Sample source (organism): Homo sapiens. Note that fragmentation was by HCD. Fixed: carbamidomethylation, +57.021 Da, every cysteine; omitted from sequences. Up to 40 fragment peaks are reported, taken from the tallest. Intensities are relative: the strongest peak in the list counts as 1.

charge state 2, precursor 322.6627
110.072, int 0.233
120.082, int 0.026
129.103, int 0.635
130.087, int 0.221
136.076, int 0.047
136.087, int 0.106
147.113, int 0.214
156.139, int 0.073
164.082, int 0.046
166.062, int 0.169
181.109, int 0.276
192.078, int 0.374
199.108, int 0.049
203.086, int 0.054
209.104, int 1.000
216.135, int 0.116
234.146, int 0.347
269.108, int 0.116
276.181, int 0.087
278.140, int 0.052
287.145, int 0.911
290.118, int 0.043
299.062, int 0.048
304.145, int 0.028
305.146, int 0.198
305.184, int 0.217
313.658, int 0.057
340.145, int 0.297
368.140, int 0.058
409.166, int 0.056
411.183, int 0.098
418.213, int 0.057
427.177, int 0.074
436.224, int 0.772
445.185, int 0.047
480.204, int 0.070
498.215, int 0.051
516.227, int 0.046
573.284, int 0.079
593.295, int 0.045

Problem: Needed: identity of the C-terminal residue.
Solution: K (lysine).

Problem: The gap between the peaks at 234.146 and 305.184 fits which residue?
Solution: A difference of 71.038 is observed; it matches alanine (A), residue mass 71.037.

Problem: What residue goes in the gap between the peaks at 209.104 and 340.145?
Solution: The gap amounts to 131.041; the matching residue is methionine (M) at residue mass 131.040.

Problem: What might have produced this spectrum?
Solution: AHMASK (very high, 99%)

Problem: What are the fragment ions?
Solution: 209.104 (b2); 287.145 (y5^2); 436.224 (y4); 129.103 (y1-18); 234.146 (y2); 340.145 (b3); 181.109 (a2); 110.072 (imm H); 130.087 (y1-17); 305.184 (y3); 147.113 (y1); 269.108 (internal-HM); 216.135 (y2-18); 411.183 (b4); 573.284 (y5); 427.177 (internal-HMAS); 480.204 (b5-18); 313.658 (p-18^2); 418.213 (y4-18); 203.086 (internal-MA); 278.140 (y5-18^2); 498.215 (b5); 290.118 (internal-MAS)

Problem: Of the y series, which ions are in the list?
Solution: y1, y2, y3, y4 and y5.

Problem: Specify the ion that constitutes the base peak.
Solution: m/z 209.104 is identified as b2, representing the first 2 residues (AH), charge 1+.

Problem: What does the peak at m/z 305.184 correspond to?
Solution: m/z 305.184 is due to y3, that is, the last 3 residues (ASK), charge 1+.

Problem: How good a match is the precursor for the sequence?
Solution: Compared with the calculated m/z (322.6629), the error amounts to -0.5 ppm.